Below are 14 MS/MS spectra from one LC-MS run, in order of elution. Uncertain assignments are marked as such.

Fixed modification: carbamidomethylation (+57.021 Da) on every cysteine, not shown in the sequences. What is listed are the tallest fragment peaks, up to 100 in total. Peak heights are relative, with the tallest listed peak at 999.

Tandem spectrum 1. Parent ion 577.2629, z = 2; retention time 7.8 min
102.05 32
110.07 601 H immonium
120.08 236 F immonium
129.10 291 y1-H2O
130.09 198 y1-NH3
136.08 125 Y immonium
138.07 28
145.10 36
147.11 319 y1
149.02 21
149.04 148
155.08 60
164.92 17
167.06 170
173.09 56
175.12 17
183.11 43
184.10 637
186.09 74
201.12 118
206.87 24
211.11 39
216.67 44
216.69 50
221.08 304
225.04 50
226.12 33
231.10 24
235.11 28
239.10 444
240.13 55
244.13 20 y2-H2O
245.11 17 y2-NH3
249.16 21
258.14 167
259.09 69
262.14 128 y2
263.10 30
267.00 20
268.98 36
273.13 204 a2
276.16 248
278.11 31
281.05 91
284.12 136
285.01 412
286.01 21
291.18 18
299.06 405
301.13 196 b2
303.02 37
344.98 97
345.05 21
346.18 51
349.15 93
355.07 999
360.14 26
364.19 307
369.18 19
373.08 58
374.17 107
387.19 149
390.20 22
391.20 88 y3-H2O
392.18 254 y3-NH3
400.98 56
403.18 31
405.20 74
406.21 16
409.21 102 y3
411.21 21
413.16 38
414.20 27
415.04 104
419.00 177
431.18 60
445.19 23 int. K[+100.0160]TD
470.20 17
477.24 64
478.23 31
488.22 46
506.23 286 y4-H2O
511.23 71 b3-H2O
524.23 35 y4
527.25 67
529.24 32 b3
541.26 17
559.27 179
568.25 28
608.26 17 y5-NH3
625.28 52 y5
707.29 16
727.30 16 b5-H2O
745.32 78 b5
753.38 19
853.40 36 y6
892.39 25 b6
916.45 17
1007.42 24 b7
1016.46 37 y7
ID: HYK[+100.0160]TDFDK
Confidence: 99%
Modifications: succinylation on K3; Formula: C52H72N12O18

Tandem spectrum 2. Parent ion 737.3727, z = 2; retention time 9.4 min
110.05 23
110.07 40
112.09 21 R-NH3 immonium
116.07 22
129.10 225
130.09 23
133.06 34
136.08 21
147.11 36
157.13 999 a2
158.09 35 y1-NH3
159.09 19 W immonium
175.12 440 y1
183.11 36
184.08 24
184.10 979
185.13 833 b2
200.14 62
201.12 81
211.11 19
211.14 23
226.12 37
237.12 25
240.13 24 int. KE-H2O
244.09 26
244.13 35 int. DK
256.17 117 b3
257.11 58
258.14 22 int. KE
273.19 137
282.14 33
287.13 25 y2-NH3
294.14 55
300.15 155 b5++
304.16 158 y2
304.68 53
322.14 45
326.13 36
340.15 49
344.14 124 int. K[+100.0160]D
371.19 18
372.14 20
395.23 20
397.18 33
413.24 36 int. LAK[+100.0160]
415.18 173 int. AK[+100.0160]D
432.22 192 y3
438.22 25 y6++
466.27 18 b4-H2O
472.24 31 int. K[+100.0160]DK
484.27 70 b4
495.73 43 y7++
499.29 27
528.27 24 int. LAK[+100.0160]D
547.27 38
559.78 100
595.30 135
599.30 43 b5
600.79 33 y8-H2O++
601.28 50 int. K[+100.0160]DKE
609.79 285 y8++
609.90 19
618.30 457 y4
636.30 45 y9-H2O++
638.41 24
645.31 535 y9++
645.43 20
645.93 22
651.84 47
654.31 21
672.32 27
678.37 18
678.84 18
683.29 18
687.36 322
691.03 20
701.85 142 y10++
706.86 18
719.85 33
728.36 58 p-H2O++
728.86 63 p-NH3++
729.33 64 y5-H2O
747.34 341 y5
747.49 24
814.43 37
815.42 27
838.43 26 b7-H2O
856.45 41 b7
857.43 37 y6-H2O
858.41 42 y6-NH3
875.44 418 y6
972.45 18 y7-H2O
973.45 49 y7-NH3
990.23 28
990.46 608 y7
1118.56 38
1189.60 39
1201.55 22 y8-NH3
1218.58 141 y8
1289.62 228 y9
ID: ALAK[+100.0160]DKEWQER
Confidence: 99%
Modifications: succinylation on K4; Formula: C64H100N18O22

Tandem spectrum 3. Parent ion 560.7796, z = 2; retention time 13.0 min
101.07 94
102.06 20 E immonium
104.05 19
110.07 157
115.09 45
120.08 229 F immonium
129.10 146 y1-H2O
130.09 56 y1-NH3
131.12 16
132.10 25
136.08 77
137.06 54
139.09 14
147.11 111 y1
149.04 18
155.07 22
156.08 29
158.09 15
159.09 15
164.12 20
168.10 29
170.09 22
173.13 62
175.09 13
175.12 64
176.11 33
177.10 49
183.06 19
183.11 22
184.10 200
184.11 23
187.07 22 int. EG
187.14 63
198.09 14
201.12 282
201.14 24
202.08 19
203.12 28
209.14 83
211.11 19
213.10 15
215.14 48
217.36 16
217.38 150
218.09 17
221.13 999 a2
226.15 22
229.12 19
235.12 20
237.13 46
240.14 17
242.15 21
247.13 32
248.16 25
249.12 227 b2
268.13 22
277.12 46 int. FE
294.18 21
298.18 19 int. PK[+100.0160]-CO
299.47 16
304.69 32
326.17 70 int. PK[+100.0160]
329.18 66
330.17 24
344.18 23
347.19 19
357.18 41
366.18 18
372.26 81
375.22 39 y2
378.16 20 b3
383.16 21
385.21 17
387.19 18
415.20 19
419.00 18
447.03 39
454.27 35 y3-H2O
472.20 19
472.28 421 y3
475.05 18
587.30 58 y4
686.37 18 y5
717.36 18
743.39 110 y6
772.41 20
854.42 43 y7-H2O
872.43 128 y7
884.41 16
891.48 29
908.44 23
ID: TFEGVDPK[+100.0160]K
Confidence: 99%
Modifications: succinylation on K8; Formula: C50H77N11O18

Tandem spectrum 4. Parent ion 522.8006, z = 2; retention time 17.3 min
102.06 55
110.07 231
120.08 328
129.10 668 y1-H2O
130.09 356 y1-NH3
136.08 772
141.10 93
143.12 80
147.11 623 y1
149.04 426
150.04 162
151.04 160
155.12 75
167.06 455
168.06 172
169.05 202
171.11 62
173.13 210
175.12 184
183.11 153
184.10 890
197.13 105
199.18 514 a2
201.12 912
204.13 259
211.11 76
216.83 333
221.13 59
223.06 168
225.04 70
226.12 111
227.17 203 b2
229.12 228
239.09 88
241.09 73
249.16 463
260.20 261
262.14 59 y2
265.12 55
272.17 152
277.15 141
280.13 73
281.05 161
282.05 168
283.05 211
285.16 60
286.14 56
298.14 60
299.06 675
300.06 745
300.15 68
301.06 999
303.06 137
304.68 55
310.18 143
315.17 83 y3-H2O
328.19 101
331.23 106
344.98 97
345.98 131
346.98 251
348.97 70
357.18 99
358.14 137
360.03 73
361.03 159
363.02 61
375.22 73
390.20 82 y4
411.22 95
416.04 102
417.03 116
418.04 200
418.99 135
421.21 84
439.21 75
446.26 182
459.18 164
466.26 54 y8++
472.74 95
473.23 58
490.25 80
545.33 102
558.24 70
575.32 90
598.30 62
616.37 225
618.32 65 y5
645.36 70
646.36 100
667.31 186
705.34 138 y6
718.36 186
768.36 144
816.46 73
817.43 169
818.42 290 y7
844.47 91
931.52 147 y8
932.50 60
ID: LLLSK[+100.0160]GADK
Confidence: 90%
Modifications: succinylation on K5; Formula: C46H81N11O16

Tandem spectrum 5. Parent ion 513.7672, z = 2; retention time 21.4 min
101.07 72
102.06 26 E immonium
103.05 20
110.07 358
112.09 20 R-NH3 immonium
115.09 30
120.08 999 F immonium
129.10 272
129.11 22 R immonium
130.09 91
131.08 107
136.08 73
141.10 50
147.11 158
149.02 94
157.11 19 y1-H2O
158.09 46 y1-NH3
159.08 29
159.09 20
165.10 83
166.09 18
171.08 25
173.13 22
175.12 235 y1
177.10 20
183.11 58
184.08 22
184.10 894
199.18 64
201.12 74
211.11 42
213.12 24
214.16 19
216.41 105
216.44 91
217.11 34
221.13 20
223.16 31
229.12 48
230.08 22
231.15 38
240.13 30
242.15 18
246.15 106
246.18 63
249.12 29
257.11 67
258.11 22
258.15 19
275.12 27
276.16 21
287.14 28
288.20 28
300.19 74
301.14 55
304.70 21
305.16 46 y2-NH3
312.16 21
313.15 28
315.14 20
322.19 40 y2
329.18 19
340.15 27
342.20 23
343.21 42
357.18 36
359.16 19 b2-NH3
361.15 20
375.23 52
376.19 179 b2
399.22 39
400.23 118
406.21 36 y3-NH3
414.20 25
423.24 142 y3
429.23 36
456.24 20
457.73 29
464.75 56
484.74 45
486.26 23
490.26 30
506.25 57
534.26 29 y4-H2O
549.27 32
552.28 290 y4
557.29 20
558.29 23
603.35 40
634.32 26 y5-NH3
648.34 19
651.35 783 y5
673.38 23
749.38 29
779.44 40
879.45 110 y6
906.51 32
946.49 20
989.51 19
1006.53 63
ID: FK[+100.0160]VETFR
Confidence: 99%
Modifications: succinylation on K2; Formula: C48H71N11O14

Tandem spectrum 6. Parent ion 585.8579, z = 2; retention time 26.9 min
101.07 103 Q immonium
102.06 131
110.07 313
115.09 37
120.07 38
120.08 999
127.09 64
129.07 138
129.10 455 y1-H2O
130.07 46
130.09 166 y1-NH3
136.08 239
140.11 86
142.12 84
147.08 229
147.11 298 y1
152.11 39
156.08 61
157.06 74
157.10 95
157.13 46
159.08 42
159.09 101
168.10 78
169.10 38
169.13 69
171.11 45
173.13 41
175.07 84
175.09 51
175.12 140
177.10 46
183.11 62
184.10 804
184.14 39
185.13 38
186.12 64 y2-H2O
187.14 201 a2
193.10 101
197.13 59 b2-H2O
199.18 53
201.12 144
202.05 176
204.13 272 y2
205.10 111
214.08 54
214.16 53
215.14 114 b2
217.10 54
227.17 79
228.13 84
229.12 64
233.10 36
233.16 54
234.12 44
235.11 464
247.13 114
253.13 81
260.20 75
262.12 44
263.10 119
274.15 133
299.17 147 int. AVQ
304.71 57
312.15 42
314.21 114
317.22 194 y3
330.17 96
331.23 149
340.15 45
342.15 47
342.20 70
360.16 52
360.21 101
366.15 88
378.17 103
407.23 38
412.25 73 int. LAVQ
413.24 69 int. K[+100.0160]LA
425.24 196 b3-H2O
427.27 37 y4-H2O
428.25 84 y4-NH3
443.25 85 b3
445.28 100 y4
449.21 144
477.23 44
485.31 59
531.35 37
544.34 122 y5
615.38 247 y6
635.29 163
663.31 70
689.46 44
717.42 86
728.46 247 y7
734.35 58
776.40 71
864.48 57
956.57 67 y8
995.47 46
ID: LTK[+100.0160]LAVQIGK
Confidence: 99%
Modifications: succinylation on K3; Formula: C53H95N13O16

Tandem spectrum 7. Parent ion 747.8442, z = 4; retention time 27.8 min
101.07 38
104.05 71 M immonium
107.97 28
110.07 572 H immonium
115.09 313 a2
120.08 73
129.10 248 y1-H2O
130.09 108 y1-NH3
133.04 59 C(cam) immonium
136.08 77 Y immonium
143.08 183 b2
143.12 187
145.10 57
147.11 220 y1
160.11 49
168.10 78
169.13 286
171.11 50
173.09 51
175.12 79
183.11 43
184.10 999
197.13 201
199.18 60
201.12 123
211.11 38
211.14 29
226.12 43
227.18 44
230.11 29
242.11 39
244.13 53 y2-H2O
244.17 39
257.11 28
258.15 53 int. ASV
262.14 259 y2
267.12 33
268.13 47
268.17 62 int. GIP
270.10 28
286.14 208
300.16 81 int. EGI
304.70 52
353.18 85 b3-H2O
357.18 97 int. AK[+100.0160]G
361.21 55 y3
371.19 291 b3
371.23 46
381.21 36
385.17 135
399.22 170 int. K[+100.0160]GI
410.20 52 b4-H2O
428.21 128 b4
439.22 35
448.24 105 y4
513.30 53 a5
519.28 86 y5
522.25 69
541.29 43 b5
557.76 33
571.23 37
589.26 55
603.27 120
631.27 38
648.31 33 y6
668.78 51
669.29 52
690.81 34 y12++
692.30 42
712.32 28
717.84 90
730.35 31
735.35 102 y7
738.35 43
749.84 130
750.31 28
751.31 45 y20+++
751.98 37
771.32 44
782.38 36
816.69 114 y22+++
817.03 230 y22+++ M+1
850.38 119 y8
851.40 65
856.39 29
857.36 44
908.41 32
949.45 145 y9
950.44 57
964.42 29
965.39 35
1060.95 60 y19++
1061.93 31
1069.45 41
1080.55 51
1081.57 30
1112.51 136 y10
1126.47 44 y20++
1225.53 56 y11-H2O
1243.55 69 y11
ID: AAK[+100.0160]GIPVMGHSEGICHMYVDSEASVDK
Confidence: 99%
Modifications: succinylation on K3; Formula: C126H198N34O44S3

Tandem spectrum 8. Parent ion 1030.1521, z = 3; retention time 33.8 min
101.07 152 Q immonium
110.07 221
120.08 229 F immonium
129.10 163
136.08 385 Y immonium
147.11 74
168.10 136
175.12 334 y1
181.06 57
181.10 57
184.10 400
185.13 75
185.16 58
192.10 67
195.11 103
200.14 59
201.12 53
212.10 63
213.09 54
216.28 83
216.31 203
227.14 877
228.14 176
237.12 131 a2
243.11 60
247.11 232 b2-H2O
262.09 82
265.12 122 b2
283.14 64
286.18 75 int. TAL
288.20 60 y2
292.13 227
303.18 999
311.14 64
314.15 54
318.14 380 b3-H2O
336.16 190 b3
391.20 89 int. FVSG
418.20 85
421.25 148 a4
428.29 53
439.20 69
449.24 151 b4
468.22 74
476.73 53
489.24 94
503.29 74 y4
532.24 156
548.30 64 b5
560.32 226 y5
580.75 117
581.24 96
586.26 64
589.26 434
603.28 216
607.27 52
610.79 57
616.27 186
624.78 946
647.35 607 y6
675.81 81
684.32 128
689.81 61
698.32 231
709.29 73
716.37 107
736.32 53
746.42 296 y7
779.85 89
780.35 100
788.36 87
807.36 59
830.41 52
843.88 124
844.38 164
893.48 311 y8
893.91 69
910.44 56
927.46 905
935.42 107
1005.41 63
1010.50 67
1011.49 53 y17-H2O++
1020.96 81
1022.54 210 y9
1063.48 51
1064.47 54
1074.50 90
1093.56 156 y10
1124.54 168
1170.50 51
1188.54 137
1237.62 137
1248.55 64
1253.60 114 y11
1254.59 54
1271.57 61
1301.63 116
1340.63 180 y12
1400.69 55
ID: YTALVDQEEKEDVK[+100.0160]SCAEFVSGSQLR
Confidence: 50%
Other possibilities: YTALVDQEEK[+100.0160]EDVKSCAEFVSGSQLR [50%]

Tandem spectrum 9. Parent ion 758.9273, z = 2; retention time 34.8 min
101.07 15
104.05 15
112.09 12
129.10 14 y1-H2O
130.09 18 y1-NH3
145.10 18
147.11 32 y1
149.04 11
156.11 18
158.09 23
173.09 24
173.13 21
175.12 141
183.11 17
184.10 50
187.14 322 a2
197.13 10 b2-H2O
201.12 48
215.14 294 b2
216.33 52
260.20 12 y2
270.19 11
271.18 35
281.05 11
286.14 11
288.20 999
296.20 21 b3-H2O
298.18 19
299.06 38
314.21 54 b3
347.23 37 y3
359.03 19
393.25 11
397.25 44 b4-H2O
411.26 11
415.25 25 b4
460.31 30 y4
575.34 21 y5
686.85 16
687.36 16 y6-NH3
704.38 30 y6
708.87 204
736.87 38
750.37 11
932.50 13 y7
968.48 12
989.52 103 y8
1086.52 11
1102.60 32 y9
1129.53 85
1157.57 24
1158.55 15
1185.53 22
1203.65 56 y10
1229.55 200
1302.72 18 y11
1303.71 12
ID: TLVTLGK[+100.0160]EDLSIK
Confidence: 99%
Modifications: succinylation on K7; Formula: C67H117N15O24

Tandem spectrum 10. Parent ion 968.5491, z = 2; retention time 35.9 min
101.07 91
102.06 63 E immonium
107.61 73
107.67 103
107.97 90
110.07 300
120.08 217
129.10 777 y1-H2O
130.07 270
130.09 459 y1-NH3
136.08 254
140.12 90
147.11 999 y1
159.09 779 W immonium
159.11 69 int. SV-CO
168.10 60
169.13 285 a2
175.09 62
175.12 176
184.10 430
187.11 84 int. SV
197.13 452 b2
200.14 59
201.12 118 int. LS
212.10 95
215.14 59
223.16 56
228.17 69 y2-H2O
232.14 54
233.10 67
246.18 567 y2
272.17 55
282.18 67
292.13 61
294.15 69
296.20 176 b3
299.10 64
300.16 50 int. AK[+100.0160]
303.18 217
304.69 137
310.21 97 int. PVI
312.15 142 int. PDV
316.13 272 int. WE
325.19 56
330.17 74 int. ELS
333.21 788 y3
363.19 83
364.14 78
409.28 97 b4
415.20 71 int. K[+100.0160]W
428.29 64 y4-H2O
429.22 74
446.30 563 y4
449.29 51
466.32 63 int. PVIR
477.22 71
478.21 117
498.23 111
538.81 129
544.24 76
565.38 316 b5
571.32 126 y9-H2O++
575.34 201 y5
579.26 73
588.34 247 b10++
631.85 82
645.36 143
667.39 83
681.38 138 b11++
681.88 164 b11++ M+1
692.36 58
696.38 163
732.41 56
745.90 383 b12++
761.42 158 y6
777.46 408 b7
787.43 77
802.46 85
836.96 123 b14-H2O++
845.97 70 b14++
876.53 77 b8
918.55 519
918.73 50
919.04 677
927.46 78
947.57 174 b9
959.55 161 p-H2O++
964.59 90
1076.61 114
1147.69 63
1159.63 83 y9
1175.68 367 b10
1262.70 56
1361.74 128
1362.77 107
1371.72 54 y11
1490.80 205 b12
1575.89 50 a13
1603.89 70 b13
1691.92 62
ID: VPVIRPDVAK[+100.0160]WELSVK
Confidence: 99%
Modifications: succinylation on K10; Formula: C90H146N22O25

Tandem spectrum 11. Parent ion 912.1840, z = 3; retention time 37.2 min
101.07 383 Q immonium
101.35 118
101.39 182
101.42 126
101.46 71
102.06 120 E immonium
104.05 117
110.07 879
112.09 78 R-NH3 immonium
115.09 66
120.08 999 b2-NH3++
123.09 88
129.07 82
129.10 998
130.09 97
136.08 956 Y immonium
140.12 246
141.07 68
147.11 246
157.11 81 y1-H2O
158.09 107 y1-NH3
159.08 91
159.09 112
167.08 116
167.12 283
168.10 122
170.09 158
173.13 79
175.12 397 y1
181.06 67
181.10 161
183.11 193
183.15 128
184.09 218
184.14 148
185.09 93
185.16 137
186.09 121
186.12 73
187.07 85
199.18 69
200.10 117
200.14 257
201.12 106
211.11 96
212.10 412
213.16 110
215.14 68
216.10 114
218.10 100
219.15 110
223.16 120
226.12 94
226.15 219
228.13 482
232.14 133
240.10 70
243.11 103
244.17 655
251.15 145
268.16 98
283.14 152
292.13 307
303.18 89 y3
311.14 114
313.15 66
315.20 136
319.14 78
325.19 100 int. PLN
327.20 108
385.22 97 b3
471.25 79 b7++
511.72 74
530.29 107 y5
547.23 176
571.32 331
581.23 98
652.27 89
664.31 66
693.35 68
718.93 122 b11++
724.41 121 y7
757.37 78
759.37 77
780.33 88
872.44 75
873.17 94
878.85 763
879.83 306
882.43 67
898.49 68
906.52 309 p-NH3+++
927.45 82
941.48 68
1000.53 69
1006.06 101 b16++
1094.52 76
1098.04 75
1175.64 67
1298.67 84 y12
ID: RVESQLK[+100.0160]ILIRPLYSNPPLNGAR
Confidence: 90%
Modifications: succinylation on K7; Formula: C122H204N36O35

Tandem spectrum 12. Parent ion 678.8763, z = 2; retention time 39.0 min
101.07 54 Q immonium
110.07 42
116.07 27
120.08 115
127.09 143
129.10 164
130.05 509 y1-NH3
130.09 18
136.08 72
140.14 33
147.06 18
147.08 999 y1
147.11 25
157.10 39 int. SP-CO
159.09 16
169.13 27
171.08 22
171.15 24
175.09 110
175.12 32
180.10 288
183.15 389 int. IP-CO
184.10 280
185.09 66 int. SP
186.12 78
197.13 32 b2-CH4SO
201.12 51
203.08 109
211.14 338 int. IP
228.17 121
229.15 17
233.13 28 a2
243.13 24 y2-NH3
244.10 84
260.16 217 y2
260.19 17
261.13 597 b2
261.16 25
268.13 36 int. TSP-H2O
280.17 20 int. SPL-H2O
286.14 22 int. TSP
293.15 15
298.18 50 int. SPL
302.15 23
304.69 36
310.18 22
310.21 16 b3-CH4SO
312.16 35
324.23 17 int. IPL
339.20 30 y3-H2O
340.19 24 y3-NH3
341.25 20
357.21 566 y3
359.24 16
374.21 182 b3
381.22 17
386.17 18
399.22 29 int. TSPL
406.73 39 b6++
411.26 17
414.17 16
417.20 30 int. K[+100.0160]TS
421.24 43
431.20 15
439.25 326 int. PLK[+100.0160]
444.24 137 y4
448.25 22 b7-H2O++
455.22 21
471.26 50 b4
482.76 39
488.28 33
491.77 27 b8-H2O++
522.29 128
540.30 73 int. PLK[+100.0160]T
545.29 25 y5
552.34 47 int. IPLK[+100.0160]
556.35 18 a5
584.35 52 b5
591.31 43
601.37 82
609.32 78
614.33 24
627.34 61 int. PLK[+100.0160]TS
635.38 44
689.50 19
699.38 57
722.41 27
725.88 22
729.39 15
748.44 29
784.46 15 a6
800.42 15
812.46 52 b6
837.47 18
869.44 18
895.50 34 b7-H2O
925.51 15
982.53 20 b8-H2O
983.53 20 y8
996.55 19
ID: IM[+15.9949]IPLK[+100.0160]TSPLQ
Confidence: 99%
Modifications: oxidation on M2 and succinylation on K6; Formula: C61H105N13O19S

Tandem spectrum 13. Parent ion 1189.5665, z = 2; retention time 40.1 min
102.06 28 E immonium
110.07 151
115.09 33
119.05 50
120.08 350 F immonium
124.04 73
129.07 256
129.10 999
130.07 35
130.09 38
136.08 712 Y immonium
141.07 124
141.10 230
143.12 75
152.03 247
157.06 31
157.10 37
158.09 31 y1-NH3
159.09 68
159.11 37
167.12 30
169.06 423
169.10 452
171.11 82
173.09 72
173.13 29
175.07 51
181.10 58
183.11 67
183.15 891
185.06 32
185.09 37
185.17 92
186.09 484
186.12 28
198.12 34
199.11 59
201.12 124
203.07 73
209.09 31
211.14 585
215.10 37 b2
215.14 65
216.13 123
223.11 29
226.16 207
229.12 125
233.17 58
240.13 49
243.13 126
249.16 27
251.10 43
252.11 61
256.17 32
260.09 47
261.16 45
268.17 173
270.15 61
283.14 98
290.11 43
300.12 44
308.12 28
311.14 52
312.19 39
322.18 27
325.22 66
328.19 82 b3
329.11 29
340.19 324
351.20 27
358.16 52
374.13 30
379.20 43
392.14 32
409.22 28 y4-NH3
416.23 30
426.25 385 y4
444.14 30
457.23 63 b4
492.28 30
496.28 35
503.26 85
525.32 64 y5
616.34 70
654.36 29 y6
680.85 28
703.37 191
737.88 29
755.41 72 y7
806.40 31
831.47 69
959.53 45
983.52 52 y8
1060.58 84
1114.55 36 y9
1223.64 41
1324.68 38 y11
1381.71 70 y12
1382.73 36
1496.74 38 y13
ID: VDIEFDYDGPLMK[+100.0160]TEVPGPR
Confidence: 99%
Modifications: succinylation on K13; Formula: C106H160N24O36S

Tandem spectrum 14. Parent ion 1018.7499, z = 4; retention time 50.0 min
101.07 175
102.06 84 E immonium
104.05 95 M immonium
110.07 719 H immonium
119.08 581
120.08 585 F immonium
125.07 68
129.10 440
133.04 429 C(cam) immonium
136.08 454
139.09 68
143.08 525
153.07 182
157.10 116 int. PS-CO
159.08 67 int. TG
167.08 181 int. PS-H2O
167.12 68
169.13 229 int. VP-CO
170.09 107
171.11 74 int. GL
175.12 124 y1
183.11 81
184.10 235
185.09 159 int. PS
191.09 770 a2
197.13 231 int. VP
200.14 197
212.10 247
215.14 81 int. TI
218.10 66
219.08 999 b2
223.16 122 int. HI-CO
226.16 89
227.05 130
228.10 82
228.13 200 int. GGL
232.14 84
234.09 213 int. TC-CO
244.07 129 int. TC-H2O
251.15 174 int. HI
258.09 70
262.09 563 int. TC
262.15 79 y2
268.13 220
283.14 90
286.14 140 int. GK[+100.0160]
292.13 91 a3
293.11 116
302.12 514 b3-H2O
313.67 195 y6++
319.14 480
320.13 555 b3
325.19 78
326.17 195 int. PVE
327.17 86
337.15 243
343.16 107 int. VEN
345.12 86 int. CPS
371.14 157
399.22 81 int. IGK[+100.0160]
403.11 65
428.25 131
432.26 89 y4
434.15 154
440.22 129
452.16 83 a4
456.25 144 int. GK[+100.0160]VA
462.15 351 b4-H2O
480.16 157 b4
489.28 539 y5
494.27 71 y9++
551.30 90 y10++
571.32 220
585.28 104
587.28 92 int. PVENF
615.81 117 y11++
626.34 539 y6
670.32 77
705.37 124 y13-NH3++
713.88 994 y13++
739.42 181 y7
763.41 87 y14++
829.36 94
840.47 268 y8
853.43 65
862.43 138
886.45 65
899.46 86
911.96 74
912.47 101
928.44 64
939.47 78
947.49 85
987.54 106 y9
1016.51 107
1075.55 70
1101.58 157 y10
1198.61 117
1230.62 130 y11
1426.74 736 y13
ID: SMTCPSTGLEEDVLFHIGK[+100.0160]VASSVPVENFTIHGGLSR
Confidence: 90%
Modifications: succinylation on K19; Formula: C177H279N47O59S2

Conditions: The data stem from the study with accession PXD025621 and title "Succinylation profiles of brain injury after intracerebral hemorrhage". Sampled organism(s): Mus musculus. Proteins were cut into peptides with trypsin. Instrument: Q Exactive HF; fragmentation: HCD.